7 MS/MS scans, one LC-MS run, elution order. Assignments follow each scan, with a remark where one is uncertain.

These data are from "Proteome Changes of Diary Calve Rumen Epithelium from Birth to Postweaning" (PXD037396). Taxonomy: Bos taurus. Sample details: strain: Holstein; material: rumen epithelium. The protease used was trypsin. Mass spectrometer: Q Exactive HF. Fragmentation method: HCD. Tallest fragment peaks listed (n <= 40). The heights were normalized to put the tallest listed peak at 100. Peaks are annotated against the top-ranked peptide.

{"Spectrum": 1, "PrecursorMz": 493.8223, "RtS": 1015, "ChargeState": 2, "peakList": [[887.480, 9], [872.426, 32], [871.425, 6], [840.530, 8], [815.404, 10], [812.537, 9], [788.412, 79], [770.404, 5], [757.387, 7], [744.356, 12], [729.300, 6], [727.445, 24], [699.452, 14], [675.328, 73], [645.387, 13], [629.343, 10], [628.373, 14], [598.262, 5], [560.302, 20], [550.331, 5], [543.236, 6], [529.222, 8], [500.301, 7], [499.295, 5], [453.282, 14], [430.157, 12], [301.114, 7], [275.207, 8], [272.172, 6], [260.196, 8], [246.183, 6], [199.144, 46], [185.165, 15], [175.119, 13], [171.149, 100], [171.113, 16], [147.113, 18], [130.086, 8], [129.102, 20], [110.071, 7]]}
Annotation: none
Candidate: unknown

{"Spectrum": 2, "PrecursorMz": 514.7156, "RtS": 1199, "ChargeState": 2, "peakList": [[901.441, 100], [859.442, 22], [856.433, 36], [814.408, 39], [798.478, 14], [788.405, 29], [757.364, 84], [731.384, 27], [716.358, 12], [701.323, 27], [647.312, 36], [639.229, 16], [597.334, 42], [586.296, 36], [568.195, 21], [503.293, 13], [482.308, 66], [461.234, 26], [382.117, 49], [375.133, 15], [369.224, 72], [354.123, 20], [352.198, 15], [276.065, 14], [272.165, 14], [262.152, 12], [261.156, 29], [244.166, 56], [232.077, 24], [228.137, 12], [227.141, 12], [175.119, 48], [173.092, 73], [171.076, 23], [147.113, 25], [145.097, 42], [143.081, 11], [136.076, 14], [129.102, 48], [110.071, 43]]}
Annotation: 147.113 [y1 +K]; 261.156 [y2 +N]; 639.229 [b6]; 129.102 [y1-H2O]; 110.071 [H immonium]
Candidate: EGEHADENK (tentative, 50%)

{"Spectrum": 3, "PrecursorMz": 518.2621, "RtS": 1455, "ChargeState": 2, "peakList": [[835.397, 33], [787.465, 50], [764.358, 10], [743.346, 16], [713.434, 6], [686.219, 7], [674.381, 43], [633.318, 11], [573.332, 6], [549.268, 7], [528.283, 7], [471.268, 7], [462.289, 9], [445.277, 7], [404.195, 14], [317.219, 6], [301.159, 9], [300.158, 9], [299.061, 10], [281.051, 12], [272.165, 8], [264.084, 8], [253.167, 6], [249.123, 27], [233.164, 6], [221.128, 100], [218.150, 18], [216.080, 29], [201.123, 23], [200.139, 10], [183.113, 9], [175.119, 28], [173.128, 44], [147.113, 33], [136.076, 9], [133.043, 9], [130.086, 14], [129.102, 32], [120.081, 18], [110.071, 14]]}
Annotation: none
Candidate: unidentified

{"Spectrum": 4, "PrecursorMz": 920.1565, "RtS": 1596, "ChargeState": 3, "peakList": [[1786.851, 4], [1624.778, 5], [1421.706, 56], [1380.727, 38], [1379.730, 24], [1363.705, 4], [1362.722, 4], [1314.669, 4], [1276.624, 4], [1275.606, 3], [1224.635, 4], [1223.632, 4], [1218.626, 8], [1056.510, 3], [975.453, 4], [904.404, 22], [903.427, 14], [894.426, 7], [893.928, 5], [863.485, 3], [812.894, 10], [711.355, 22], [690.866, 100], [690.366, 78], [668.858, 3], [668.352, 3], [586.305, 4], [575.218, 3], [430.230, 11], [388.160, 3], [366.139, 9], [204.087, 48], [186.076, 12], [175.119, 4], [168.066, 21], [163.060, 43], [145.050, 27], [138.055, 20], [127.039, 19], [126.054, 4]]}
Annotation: none
Candidate: unknown

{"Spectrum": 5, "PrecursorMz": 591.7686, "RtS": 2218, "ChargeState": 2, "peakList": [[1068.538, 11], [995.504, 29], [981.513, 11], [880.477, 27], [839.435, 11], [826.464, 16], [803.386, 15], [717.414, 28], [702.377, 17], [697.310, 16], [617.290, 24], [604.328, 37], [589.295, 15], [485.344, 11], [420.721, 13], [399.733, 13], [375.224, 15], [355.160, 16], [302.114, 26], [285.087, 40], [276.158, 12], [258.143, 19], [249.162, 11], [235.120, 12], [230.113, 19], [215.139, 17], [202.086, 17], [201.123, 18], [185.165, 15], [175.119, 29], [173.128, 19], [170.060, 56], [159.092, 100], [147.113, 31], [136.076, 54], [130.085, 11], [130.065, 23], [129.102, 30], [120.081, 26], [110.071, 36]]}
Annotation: none
Candidate: not identified
Some peaks fit a peptide that may have been co-isolated: WDYLTQVEK (2+), giving 147.113 [y1]; 276.158 [y2]; 302.114 [b2]; 375.224 [y3]; 604.328 [y5]; 717.414 [y6]; 880.477 [y7]; 995.504 [y8]

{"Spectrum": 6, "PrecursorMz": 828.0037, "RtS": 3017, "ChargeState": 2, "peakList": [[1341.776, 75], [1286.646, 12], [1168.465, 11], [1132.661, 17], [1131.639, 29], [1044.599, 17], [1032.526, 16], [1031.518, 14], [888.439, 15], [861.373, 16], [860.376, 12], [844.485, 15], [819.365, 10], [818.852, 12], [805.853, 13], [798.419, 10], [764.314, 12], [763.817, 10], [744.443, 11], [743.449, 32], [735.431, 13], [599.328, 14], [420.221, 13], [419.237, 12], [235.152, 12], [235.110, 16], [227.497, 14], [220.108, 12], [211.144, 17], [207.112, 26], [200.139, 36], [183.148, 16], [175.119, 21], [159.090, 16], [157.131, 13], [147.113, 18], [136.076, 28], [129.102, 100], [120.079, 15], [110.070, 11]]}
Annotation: none
Candidate: no confident match

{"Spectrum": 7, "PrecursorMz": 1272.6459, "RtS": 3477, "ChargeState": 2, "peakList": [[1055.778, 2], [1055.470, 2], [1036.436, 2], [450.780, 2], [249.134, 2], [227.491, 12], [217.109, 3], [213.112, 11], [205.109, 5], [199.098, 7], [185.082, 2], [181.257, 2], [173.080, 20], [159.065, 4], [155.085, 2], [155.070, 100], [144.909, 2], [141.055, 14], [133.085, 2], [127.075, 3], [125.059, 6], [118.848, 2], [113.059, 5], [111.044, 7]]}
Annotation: none
Candidate: unidentified